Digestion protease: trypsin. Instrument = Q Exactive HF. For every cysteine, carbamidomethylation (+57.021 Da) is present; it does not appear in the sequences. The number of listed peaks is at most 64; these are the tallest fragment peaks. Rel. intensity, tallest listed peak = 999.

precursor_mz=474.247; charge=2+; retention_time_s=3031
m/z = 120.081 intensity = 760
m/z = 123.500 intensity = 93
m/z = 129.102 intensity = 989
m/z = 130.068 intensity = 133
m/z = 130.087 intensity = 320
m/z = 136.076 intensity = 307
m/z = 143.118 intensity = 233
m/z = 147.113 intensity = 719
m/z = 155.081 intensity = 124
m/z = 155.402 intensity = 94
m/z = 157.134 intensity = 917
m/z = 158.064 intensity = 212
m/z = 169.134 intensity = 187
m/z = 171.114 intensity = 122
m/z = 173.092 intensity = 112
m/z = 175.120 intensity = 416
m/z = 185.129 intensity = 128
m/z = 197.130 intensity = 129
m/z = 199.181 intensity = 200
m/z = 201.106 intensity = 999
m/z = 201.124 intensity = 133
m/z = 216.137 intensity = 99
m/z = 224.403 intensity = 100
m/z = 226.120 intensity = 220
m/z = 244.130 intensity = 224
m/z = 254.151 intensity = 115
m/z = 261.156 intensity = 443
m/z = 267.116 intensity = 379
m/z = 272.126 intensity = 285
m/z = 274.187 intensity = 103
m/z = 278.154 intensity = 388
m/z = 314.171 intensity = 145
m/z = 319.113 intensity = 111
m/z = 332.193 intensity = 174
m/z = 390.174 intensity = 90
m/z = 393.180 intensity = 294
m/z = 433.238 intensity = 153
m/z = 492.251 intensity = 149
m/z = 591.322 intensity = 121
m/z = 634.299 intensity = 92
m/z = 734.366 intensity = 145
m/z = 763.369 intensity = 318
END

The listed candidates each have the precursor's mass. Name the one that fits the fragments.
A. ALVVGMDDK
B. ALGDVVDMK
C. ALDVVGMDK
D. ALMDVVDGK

Answer B: ALGDVVDMK.

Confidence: near certain
Identified fragments: 147.113 (y1); 278.154 (y2); 393.180 (y3); 492.251 (y4); 591.322 (y5); 763.369 (y7); 185.129 (b2); 129.102 (y1-H2O); 130.087 (y1-NH3); 157.134 (a2); 272.126 (GDV internal); 314.171 (DVV internal)